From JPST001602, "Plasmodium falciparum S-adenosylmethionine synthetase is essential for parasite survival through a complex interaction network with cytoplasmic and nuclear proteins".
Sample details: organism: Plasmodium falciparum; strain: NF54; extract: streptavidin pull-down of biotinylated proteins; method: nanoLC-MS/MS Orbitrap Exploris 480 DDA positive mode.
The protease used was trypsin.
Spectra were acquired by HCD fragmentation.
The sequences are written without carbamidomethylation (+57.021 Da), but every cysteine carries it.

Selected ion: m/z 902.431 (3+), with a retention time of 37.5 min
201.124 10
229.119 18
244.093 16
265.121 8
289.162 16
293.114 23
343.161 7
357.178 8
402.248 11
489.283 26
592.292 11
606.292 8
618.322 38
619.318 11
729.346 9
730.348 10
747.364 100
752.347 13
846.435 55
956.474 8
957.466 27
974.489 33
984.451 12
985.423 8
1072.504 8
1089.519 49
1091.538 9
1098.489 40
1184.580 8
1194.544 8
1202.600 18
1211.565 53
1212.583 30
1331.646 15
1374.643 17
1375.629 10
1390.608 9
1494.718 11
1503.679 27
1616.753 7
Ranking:
1) IDNFLEHDNIYELDQVEESLNR (prob. 99%)
Modifications: none
Molecular formula: C117H177N31O43
Share of listed intensity explained: 89%
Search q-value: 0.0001
Measured neutral mass: 2704.271 Da
Order not fixed by the main ion series: I1-D2, F4-D8, N21-R22
Peak identities:
201.12: a2
229.12: b2
244.09: int DQ
265.12: int YE-CO
289.16: y2
293.11: int YE
343.16: b3
357.18: int LDQ
402.25: y3
489.28: y4
606.29: b10 2+
618.32: y5
729.35: y6-H2O
730.35: y6-NH3
747.36: y6
752.35: b12 2+
846.44: y7
956.47: y8-H2O
957.47: y8-NH3
974.49: y8
984.45: b8
1072.50: y9-NH3
1089.52: y9
1098.49: b9
1184.58: y10-H2O
1194.54: b10-NH3
1202.60: y10
1211.57: b10
1331.65: y11
1374.64: b11
1494.72: y12
1503.68: b12
1616.75: b13